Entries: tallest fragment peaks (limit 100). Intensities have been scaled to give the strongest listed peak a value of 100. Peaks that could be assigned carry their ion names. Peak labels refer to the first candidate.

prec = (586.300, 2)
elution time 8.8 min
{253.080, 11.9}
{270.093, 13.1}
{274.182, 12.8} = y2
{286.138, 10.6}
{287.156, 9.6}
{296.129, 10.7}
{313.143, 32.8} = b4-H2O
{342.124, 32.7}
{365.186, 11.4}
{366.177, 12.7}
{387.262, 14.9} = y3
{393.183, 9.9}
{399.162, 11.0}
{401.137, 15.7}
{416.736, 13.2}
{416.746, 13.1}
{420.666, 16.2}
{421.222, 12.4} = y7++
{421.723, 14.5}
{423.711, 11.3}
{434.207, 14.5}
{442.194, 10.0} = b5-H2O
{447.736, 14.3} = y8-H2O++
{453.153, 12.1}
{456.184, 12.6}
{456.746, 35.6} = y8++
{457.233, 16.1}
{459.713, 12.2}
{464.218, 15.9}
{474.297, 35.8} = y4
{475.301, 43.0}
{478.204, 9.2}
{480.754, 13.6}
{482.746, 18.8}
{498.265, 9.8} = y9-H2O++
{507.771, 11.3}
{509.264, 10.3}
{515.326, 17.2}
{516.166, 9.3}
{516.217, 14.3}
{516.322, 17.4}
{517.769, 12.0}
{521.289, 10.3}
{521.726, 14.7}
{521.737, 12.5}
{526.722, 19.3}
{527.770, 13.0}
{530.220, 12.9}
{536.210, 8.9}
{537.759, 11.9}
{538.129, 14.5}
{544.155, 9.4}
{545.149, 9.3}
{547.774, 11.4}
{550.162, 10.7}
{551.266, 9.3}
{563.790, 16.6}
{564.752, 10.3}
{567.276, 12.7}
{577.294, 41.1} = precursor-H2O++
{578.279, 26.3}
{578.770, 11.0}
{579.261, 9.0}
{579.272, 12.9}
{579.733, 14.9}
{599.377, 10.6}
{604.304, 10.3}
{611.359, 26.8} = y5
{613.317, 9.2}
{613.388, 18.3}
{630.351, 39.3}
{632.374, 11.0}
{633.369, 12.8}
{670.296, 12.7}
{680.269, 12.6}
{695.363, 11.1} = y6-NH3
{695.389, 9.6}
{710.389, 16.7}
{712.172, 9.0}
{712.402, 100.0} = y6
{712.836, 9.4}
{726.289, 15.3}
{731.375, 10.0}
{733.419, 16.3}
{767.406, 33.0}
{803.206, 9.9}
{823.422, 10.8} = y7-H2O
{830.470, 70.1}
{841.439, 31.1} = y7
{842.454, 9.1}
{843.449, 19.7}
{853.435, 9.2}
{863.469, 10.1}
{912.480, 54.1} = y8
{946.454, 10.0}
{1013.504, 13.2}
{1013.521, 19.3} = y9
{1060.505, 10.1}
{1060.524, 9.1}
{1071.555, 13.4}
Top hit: TGTAETHSLVR
Confidence: confident
Elemental formula: C48H82N16O18
Monoisotopic mass: 1170.5993 Da
Intensity explained: 28%
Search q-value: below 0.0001
Neutral mass: 1170.585 Da
Order not shown by the fragments: T1-G2, V10-R11

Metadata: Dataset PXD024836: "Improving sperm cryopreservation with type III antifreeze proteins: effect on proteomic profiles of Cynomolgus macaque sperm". Conditions of this sample: organism: Macaca fascicularis; material: sperm. The protease here was trypsin. Recorded on timsTOF Pro.